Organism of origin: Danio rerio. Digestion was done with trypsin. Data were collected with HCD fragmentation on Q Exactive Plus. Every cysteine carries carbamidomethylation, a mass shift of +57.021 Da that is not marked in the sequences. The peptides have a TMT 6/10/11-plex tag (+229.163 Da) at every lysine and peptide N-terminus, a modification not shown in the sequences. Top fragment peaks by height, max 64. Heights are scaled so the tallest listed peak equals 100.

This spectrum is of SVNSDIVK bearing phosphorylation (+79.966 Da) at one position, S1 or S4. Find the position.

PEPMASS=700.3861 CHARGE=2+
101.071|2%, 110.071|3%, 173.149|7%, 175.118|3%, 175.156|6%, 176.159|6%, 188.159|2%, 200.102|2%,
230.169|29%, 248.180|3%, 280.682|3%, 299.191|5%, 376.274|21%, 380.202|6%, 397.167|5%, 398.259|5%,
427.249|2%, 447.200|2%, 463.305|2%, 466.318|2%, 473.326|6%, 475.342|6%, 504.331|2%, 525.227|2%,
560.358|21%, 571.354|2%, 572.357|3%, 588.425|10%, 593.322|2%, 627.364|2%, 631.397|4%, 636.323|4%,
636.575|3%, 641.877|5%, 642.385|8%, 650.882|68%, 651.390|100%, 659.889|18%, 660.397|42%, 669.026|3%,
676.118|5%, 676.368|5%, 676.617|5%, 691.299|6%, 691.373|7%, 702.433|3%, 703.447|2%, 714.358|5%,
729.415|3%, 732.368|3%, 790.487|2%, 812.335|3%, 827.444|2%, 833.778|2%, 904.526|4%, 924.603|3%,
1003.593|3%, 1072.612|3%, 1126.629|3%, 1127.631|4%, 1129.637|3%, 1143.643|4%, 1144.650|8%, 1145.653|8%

The modification is on S1: S(ph)VNSDIVK. Supporting ion data: b1 at 397.167, y6 at 904.526 and y7 at 1003.593. Fit: S1, not S4.

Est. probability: 99%
Fragment ions: precursor-H3PO4²⁺ at 651.39, intact tag at 230.17, y1 at 376.27, y3 at 588.43, precursor-H2O²⁺ at 691.37, y2 at 475.34, b1 at 397.17, b5-H3PO4 at 714.36, b2-H3PO4 at 398.26, y6 at 904.53, y7 at 1003.59, b5 at 812.34, y4 at 703.45, b6-H3PO4 at 827.44, y5 at 790.49